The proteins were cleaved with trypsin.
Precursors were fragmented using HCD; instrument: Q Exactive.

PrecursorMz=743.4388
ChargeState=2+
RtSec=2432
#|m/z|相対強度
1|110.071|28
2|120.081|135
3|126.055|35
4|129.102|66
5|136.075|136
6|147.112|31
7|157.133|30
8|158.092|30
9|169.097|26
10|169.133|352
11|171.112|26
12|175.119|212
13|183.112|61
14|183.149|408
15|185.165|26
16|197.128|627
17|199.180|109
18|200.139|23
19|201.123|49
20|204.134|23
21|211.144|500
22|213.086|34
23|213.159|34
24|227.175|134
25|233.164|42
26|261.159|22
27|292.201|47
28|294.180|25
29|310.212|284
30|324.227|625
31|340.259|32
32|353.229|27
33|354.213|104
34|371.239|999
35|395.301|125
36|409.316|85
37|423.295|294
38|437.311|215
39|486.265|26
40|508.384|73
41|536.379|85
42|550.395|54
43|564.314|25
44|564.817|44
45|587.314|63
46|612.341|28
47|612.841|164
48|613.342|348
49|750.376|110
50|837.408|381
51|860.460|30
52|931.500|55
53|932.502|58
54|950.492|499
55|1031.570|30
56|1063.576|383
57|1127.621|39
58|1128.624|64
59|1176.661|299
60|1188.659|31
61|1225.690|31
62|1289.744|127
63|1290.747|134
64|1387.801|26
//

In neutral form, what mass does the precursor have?
1484.863 Da, found by subtracting 1.00728 from the m/z and multiplying the difference by 2.

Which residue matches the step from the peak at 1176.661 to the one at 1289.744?
It works out to 113.083, which fits leucine or isoleucine (L/I) (residue mass 113.084).

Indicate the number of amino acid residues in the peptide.
It contains 13 residues.

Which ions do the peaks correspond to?
- y3, 371.239
- b2, 197.128
- internal-PIL, 324.227
- internal-PI, 211.144
- y8, 950.492
- internal-PI-CO, 183.149
- y9, 1063.576
- y7, 837.408
- a2, 169.133
- y10, 1176.661
- b4, 423.295
- b3, 310.212
- internal-PILI, 437.311
- y1, 175.119
- immonium Y, 136.075
- internal-IL, 227.175
- y11 isotope, 1290.747
- y11, 1289.744
- a4, 395.301
- y6, 750.376
- internal-IL-CO, 199.180
- y3-NH3, 354.213
- b5, 536.379
- a5, 508.384
- y5, 587.314
- internal-LS-H2O, 183.112
- internal-PILIL, 550.395
- internal-LS, 201.123
- b3-H2O, 292.201
- internal-DP, 213.086
- internal-ILI, 340.259
- y1-NH3, 158.092
- y3-H2O, 353.229
- y4, 486.265

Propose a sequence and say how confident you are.
VPILILSYTDPVR
Probability correct: 99%

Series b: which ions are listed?
b2, b3, b4 and b5.

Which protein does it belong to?
Alanine racemase (Cthe_2697, A3DIW7, Acetivibrio thermocellus), residues 82 to 94.

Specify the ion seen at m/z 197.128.
m/z 197.128 is assigned as b2, that is, the first 2 residues (VP), charge 1+.

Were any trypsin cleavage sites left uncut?
Zero missed sites.